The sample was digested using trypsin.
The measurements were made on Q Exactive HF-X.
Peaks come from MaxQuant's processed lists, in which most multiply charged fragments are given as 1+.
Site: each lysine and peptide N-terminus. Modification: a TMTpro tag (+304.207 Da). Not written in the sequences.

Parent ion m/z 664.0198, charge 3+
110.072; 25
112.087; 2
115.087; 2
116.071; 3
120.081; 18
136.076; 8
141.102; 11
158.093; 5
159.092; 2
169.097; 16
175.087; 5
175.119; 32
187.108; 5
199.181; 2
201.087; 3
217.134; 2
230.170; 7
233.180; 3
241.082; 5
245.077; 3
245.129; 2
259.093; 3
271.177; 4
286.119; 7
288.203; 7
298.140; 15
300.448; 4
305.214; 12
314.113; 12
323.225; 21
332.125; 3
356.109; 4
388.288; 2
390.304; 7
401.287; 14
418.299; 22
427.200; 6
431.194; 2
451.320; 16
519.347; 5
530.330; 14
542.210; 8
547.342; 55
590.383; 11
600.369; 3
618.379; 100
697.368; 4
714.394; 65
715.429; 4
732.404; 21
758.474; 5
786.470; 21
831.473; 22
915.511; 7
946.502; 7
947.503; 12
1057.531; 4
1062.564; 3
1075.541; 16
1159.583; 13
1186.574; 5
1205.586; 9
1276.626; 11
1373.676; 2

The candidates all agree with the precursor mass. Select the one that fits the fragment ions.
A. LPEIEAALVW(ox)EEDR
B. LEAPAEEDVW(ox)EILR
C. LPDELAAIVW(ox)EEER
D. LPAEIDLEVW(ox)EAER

B: LEAPAEEDVW(ox)EILR.

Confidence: very likely
Peak identities: 112.09: R-NH3 immonium | 141.10: internal-AP-CO | 158.09: y1-NH3 | 159.09: W immonium | 169.10: internal-AP | 175.12: y1 | 201.09: internal-EA | 241.08: internal-EE-H2O | 245.08: internal-ED | 259.09: internal-EE | 271.18: y2-NH3 | 288.20: y2 | 298.14: internal-EAP | 305.21: whole tag | 314.11: internal-W(ox)E-H2O | 332.13: internal-W(ox)E | 390.30: a1 | 401.29: y3 | 418.30: b1 | 431.19: internal-VW(ox)E | 519.35: a2 | 530.33: y4 | 542.21: internal-PAEED | 547.34: b2 | 590.38: a3 | 600.37: b3-H2O | 618.38: b3 | 714.39: y5-H2O | 715.43: b4 | 732.40: y5 | 758.47: a5 | 786.47: b5 | 831.47: y6 | 915.51: b6 | 946.50: y7 | 1057.53: y8-H2O | 1075.54: y8 | 1159.58: b8 | 1186.57: y9-H2O